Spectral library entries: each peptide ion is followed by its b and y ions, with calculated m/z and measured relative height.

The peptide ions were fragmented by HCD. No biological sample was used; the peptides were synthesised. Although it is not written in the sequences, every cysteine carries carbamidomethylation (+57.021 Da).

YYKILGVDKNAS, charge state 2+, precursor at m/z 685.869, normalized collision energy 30
• mz 106.050 abund 50 y1
• mz 177.087 abund 40 y2
• mz 291.130 abund 80 y3
• mz 327.134 abund 350 b2
• mz 419.225 abund 200 y4
• mz 455.229 abund 370 b3
• mz 522.806 abund 569 y10^2+
• mz 534.252 abund 280 y5
• mz 568.313 abund 999 b4
• mz 597.830 abund 270 b10^2+
• mz 604.338 abund 120 y11^2+
• mz 633.348 abund 420 b11^2+
• mz 681.397 abund 430 b5
• mz 690.342 abund 819 y7
• mz 738.419 abund 50 b6
• mz 803.426 abund 789 y8
• mz 837.487 abund 160 b7
• mz 916.510 abund 480 y9
• mz 952.514 abund 110 b8
• mz 1044.605 abund 250 y10
• mz 1080.609 abund 110 b9

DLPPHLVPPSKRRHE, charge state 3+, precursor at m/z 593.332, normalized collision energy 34
• mz 148.060 abund 400 y1
• mz 229.118 abund 114 b2
• mz 285.119 abund 71 y2
• mz 326.171 abund 29 b3
• mz 441.220 abund 29 y3
• mz 455.254 abund 14 y7^2+
• mz 503.781 abund 328 y8^2+
• mz 553.315 abund 371 y9^2+
• mz 609.857 abund 727 y10^2+
• mz 673.367 abund 14 b6
• mz 678.386 abund 485 y11^2+
• mz 726.913 abund 999 y12^2+
• mz 775.439 abund 300 y13^2+
• mz 1006.554 abund 86 y8

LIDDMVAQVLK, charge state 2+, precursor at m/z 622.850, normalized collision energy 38
• mz 147.113 abund 430 y1
• mz 227.175 abund 649 b2
• mz 260.197 abund 549 y2
• mz 342.202 abund 170 b3
• mz 359.265 abund 579 y3
• mz 457.229 abund 160 b4
• mz 487.324 abund 420 y4
• mz 558.361 abund 989 y5
• mz 588.270 abund 30 b5
• mz 657.429 abund 460 y6
• mz 687.338 abund 20 b6
• mz 788.470 abund 270 y7
• mz 903.497 abund 280 y8
• mz 985.502 abund 10 b9
• mz 1018.524 abund 999 y9
• mz 1131.608 abund 100 y10

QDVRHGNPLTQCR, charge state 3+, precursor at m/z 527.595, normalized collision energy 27
• mz 175.119 abund 30 y1
• mz 244.093 abund 60 b2
• mz 318.664 abund 10 b5^2+
• mz 335.150 abund 50 y2
• mz 347.175 abund 60 b6^2+
• mz 387.700 abund 639 y6^2+
• mz 404.196 abund 529 b7^2+
• mz 452.723 abund 220 b8^2+
• mz 463.208 abund 150 y3
• mz 499.262 abund 10 b4
• mz 509.265 abund 170 b9^2+
• mz 541.762 abund 50 y9^2+
• mz 559.789 abund 30 b10^2+
• mz 564.256 abund 999 y4
• mz 619.812 abund 70 y10^2+
• mz 636.321 abund 50 b5
• mz 669.346 abund 230 y11^2+
• mz 677.340 abund 180 y5
• mz 693.343 abund 60 b6
• mz 726.860 abund 140 y12^2+
• mz 774.393 abund 589 y6
• mz 807.386 abund 280 b7
• mz 888.436 abund 20 y7
• mz 945.457 abund 30 y8

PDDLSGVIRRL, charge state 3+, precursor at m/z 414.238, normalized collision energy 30
• mz 132.102 abund 30 y1
• mz 213.087 abund 50 b2
• mz 288.203 abund 10 y2
• mz 328.114 abund 40 b3
• mz 357.243 abund 10 y6^2+
• mz 400.759 abund 150 y7^2+
• mz 457.301 abund 350 y8^2+
• mz 514.814 abund 440 y9^2+
• mz 557.388 abund 60 y4
• mz 572.328 abund 999 y10^2+

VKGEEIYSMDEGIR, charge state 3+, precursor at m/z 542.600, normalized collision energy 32
• mz 175.119 abund 190 y1
• mz 228.171 abund 50 b2
• mz 288.203 abund 30 y2
• mz 345.224 abund 370 y3
• mz 414.235 abund 20 b4
• mz 474.267 abund 519 y4
• mz 543.277 abund 300 b5
• mz 589.294 abund 999 y5
• mz 656.361 abund 450 b6
• mz 720.334 abund 480 y6
• mz 807.367 abund 819 y7
• mz 819.425 abund 80 b7
• mz 906.457 abund 100 b8
• mz 970.430 abund 190 y8

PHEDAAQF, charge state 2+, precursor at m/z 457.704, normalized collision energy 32
• mz 166.086 abund 999 y1
• mz 235.119 abund 559 b2
• mz 240.098 abund 30 b4^2+
• mz 275.616 abund 60 b5^2+
• mz 294.145 abund 30 y2
• mz 311.135 abund 80 b6^2+
• mz 364.162 abund 190 b3
• mz 479.188 abund 470 b4
• mz 550.226 abund 999 b5
• mz 621.263 abund 799 b6
• mz 749.321 abund 170 b7

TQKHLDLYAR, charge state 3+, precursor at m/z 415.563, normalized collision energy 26
• mz 175.119 abund 130 y1
• mz 205.113 abund 40 y3^2+
• mz 230.114 abund 250 b2
• mz 246.156 abund 270 y2
• mz 248.137 abund 60 b4^2+
• mz 261.655 abund 30 y4^2+
• mz 304.679 abund 100 b5^2+
• mz 358.208 abund 70 b3
• mz 362.193 abund 519 b6^2+
• mz 375.711 abund 40 y6^2+
• mz 409.219 abund 839 y3
• mz 418.735 abund 90 b7^2+
• mz 444.240 abund 649 y7^2+
• mz 495.267 abund 160 b4
• mz 500.267 abund 60 b8^2+
• mz 508.288 abund 679 y8^2+
• mz 522.303 abund 909 y4
• mz 572.317 abund 130 y9^2+
• mz 608.352 abund 50 b5
• mz 637.330 abund 999 y5
• mz 723.378 abund 80 b6
• mz 750.414 abund 430 y6
• mz 836.462 abund 20 b7
• mz 887.473 abund 240 y7

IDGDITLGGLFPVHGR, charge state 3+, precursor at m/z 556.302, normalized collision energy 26
• mz 229.118 abund 325 b2
• mz 232.140 abund 75 y2
• mz 283.164 abund 225 y5^2+
• mz 286.140 abund 50 b3
• mz 356.698 abund 125 y6^2+
• mz 369.199 abund 125 y3
• mz 401.167 abund 225 b4
• mz 468.268 abund 25 y4
• mz 470.262 abund 200 y9^2+
• mz 526.804 abund 200 y10^2+
• mz 565.320 abund 999 y5
• mz 577.327 abund 400 y11^2+
• mz 615.298 abund 75 b6
• mz 633.870 abund 200 y12^2+
• mz 691.383 abund 75 y13^2+
• mz 712.389 abund 375 y6
• mz 719.894 abund 599 y14^2+
• mz 777.407 abund 824 y15^2+
• mz 825.473 abund 75 y7
• mz 842.425 abund 150 b9
• mz 882.494 abund 150 y8
• mz 939.516 abund 524 y9
• mz 955.509 abund 75 b10
• mz 1052.600 abund 100 y10
• mz 1153.648 abund 75 y11

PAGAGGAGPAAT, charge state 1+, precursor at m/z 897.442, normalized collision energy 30
• mz 169.097 abund 90 b2
• mz 191.103 abund 10 y2
• mz 226.119 abund 270 b3
• mz 297.156 abund 420 b4
• mz 354.177 abund 220 b5
• mz 359.193 abund 340 y4
• mz 411.199 abund 460 b6
• mz 416.214 abund 240 y5
• mz 482.236 abund 999 b7
• mz 487.251 abund 70 y6
• mz 539.257 abund 539 b8
• mz 544.273 abund 110 y7
• mz 601.294 abund 150 y8
• mz 636.310 abund 130 b9
• mz 672.331 abund 50 y9
• mz 707.347 abund 519 b10
• mz 729.353 abund 130 y10
• mz 778.384 abund 639 b11
• mz 800.390 abund 60 y11

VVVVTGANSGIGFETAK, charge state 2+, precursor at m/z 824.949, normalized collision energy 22
• mz 147.113 abund 61 y1
• mz 199.144 abund 415 b2
• mz 218.150 abund 61 y2
• mz 298.213 abund 784 b3
• mz 319.198 abund 123 y3
• mz 397.281 abund 400 b4
• mz 448.240 abund 154 y4
• mz 498.329 abund 292 b5
• mz 555.350 abund 92 b6
• mz 595.309 abund 61 y5
• mz 626.387 abund 184 b7
• mz 626.812 abund 184 y13^2+
• mz 652.330 abund 415 y6
• mz 676.346 abund 369 y14^2+
• mz 725.880 abund 492 y15^2+
• mz 740.430 abund 77 b8
• mz 765.414 abund 61 y7
• mz 775.415 abund 15 y16^2+
• mz 822.436 abund 246 y8
• mz 827.462 abund 123 b9
• mz 884.484 abund 31 b10
• mz 909.468 abund 230 y9
• mz 997.568 abund 138 b11
• mz 1023.511 abund 430 y10
• mz 1054.589 abund 31 b12
• mz 1094.548 abund 261 y11
• mz 1151.569 abund 907 y12
• mz 1201.658 abund 61 b13
• mz 1252.617 abund 999 y13
• mz 1330.700 abund 46 b14
• mz 1351.685 abund 353 y14
• mz 1450.754 abund 154 y15
• mz 1502.785 abund 31 b16